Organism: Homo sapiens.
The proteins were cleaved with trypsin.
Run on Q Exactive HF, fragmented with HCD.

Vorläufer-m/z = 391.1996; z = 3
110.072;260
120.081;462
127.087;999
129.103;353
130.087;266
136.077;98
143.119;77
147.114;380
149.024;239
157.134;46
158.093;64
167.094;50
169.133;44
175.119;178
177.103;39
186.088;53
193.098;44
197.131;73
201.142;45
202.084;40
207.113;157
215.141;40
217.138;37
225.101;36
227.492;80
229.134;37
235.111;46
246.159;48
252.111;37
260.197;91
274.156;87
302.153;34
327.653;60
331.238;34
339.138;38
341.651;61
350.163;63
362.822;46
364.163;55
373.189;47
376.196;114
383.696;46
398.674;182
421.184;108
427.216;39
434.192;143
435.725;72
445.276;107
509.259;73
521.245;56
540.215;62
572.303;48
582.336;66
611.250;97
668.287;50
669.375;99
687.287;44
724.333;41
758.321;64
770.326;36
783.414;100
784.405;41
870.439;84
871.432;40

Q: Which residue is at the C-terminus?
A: Residue: lysine (K).

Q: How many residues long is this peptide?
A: A total of 10 residues.

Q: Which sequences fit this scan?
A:
1) [+57.0215]-PFSNSHNALK (85%)

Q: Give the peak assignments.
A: 147.11 = y1, 260.20 = y2, 331.24 = y3, 445.28 = y4, 582.34 = y5, 669.38 = y6, 783.41 = y7, 870.44 = y8, 435.73 = y8++, 509.26 = y9++, 302.15 = b2, 364.16 = b6++, 421.18 = b7++, 129.10 = y1-H2O, 130.09 = y1-NH3, 383.70 = y7-NH3++, 427.22 = y8-NH3++, 127.09 = a1, 274.16 = a2, 158.09 = internal NA-CO, 186.09 = internal NA, 202.08 = internal SN, 225.10 = internal SH, 252.11 = internal HN, 110.07 = Imm-H, 120.08 = Imm-F

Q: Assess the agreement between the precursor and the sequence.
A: The m/z calculates to 391.2000, so the error is -1.0 ppm.

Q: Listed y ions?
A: y1, y2, y3, y4, y5, y6, y7, y8 and y9.